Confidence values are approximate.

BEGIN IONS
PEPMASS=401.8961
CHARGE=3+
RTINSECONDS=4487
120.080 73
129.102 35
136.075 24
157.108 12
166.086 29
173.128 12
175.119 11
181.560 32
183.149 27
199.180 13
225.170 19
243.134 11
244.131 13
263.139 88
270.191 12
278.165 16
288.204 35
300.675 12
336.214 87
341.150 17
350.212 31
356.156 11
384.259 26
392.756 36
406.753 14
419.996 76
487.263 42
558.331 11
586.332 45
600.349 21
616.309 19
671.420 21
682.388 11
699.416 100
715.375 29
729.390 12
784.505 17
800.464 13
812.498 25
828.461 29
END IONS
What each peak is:
120.080  immonium F
166.086  y1
243.134  LE internal
263.139  y2
350.212  b6++
406.753  b7++
487.263  b4
586.332  b5
671.420  a6
682.388  b6-NH3
699.416  b6
784.505  a7
812.498  b7
Hits:
#1 KRSDVLLEPF (very high, 99%)
Mods: none
Formula: C55H90N14O16
Calculated monoisotopic mass: 1202.6659 Da
Error: +0.5 ppm
Intensity explained: 43%
Bond coverage: 6 of 9
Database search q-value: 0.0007
Termini: one end was not made by the enzyme
Residues whose order the peaks leave open: K1-D4

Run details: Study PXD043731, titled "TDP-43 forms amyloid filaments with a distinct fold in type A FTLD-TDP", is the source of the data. The origin of the sample is Homo sapiens. The digest was prepared with chymotrypsin. Instrument: Orbitrap Eclipse, HCD.